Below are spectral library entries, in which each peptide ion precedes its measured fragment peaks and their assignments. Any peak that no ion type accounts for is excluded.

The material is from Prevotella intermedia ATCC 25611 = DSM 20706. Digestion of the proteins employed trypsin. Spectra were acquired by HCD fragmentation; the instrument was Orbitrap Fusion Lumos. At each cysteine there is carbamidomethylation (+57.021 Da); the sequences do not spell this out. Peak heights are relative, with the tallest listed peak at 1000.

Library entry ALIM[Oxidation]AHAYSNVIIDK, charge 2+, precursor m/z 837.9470
moz = 129.1018 I = 541 id = y1-H2O
moz = 147.1125 I = 887 id = y1
moz = 185.1282 I = 528 id = b2
moz = 262.1398 I = 990 id = y2
moz = 375.2234 I = 910 id = y3
moz = 488.3096 I = 337 id = y4
moz = 724.3803 I = 580 id = b7
moz = 805.9494 I = 998 id = prec-CH4SO 2+
moz = 887.4466 I = 358 id = b8
moz = 951.5121 I = 416 id = y8
moz = 1022.5511 I = 368 id = y9
moz = 1088.5171 I = 478 id = b10
moz = 1123.5879 I = 559 id = b11-CH4SO
moz = 1159.6113 I = 423 id = y10
moz = 1160.6133 I = 551 id = y10 M+1
moz = 1187.5879 I = 1000 id = b11
moz = 1230.6461 I = 596 id = y11
Est. probability: 0.99

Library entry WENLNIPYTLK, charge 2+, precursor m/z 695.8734
moz = 129.1022 I = 93 id = y1-H2O
moz = 136.0756 I = 79 id = imm(Y)
moz = 147.1128 I = 104 id = y1
moz = 159.0917 I = 625 id = imm(W)
moz = 200.1395 I = 87 id = internal NL-CO
moz = 228.1344 I = 168 id = internal NL
moz = 260.1968 I = 69 id = y2
moz = 288.1345 I = 163 id = a2
moz = 316.1292 I = 320 id = b2
moz = 342.1775 I = 89 id = internal NLN
moz = 344.1601 I = 68 id = internal PYT-H2O
moz = 361.2449 I = 162 id = y3
moz = 362.1713 I = 151 id = internal PYT
moz = 413.1451 I = 88 id = b3-NH3
moz = 430.1721 I = 153 id = b3
moz = 475.2545 I = 64 id = internal IPYT
moz = 603.3500 I = 70 id = y5-H2O
moz = 621.3602 I = 1000 id = y5
moz = 734.4438 I = 128 id = y6
moz = 848.4850 I = 212 id = y7
moz = 961.5677 I = 114 id = y8
moz = 1075.6107 I = 241 id = y9
moz = 1076.6146 I = 291 id = y9 M+1
moz = 1204.6550 I = 110 id = y10
Est. probability: 0.99

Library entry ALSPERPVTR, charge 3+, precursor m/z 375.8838
moz = 86.0961 I = 367 id = imm(L/I)
moz = 157.1334 I = 632 id = a2
moz = 175.1188 I = 688 id = y1
moz = 185.1283 I = 225 id = b2
moz = 201.1231 I = 79 id = internal LS
moz = 227.1026 I = 83 id = internal PE
moz = 259.1399 I = 90 id = y2-NH3
moz = 314.6972 I = 189 id = y5 2+
moz = 379.2195 I = 157 id = y6 2+
moz = 419.2327 I = 330 id = y7-NH3 2+
moz = 427.7458 I = 464 id = y7 2+
moz = 462.7520 I = 80 id = y8-NH3 2+
moz = 471.2619 I = 1000 id = y8 2+
moz = 472.2914 I = 141 id = y4
moz = 527.8043 I = 158 id = y9 2+
moz = 740.4094 I = 114 id = y6-NH3
Est. probability: 0.99